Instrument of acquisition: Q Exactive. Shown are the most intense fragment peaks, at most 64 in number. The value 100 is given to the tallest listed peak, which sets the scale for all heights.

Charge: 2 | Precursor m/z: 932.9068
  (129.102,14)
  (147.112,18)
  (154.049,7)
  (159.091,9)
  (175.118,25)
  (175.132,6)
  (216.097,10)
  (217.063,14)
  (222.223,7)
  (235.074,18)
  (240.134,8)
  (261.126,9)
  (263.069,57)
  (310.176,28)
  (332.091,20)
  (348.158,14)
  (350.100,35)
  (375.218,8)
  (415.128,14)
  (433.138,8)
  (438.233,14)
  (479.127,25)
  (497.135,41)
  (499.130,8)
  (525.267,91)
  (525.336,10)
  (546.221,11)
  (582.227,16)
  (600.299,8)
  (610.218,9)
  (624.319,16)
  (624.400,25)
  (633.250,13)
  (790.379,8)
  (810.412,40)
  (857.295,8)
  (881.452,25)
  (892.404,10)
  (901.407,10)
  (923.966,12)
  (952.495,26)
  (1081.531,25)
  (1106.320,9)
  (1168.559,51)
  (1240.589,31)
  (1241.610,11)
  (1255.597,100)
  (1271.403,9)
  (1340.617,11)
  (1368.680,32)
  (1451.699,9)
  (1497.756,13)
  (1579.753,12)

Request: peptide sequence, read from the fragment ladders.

Since the precursor at m/z 932.9068 has charge 2+, its neutral mass is 1863.799 Da.

From the C-terminus, the y series, with water plus one proton (19.018) as its origin:
y1 147.112: +128.094 = K
y2 310.176: +163.064 = Y
y3 438.233: +128.057 = Q
y4 525.267: +87.034 = S
y6 810.412: +285.145 = possibly E + R, or V + W (order not shown)
y7 881.452: +71.040 = A
y8 952.495: +71.043 = A
y9 1081.531: +129.036 = E
y10 1168.559: +87.028 = S
y11 1255.597: +87.038 = S
y12 1368.680: +113.083 = L/I
Spacing between the final y ion and MH+: 496.13 = an open gap

b ions: N-terminus first, starting mass one proton (1.007):
b2 263.069: +262.062 = possibly D + M(+15.99), or M + M (order not shown)
b3 350.100: +87.031 = S
b4 497.135: +147.035 = M(+15.99)
b5 610.218: +113.083 = L/I

So far the sequence reads [262.062 Da]SM[Oxidation]LSSEAA[285.145 Da]SQYK, with masses in place of the unread parts. L is written for L/I.

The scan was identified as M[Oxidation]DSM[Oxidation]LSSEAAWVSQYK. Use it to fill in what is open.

M[Oxidation]D accounts for the 262.062 gap (calc. 262.062).
WV accounts for the 285.145 gap (calc. 285.148).
Its calculated mass is 1863.802 Da, and the precursor gives 1863.799.

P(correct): 99%
Matched peaks:
y1 147.112
y2 310.176
y3 438.233
y4 525.267
y6 810.412
y7 881.452
y8 952.495
y9 1081.531
y10 1168.559
y11 1255.597
y12 1368.680
b2 263.069
b3 350.100
b4 497.135
b5 610.218
y1-H2O 129.102
y13-CH4SO 1451.699
b3-H2O 332.091
b4-CH4SO 433.138
b4-H2O 479.127
b5-CH4SO 546.221
b6-CH4SO 633.250
a2 235.074
a5 582.227
internal SQ 216.097
internal M[Oxidation]L 261.126
internal SM[Oxidation]L 348.158
imm. W 159.091